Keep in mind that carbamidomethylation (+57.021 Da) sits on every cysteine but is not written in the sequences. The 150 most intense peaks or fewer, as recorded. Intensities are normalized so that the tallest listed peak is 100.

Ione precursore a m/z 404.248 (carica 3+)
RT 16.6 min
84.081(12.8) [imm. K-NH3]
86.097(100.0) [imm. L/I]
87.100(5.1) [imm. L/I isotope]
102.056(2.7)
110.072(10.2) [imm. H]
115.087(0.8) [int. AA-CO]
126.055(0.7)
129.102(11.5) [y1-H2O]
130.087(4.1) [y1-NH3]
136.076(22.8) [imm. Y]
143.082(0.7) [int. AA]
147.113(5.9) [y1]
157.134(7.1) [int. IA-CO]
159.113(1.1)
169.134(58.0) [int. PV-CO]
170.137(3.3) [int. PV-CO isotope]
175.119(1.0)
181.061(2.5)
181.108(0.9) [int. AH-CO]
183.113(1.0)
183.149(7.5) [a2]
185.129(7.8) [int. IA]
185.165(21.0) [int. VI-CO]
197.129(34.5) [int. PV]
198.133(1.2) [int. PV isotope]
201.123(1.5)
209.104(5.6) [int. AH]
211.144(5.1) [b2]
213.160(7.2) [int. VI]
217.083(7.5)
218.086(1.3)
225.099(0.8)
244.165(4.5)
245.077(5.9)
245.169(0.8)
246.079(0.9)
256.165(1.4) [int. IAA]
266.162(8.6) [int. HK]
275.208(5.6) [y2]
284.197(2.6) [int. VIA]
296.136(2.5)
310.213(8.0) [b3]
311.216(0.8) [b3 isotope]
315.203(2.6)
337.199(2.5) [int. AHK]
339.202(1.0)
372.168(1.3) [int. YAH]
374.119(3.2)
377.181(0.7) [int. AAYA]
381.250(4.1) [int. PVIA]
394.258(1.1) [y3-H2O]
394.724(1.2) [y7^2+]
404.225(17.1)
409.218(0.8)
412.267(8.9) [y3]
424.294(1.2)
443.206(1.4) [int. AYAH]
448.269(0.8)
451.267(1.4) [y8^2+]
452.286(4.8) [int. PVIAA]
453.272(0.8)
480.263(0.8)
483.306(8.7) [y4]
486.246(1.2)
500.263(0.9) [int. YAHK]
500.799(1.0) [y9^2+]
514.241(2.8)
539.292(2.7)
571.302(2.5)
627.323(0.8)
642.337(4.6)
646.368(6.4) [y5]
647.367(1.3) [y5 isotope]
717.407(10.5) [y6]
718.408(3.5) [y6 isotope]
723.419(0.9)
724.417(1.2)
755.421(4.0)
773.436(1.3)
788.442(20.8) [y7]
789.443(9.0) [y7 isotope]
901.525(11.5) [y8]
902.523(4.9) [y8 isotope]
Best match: LPVIAAYAHKK
Confidence: 0.99
Modifications: none | Molecular formula: C58H95N15O13 | Monoisotopic mass: 1209.7234 Da | Matched intensity: 85% | Bonds covered: 9 of 10 | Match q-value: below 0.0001 | Neutral mass: 1209.722 Da | Residues the ladder does not order: L1-P2

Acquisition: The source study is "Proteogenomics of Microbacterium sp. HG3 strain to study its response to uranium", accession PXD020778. The biological material was derived from Microbacterium sp. Experimental condition: strain: HG3. Cleavage enzyme: trypsin. Mass spectrometer: Q Exactive HF.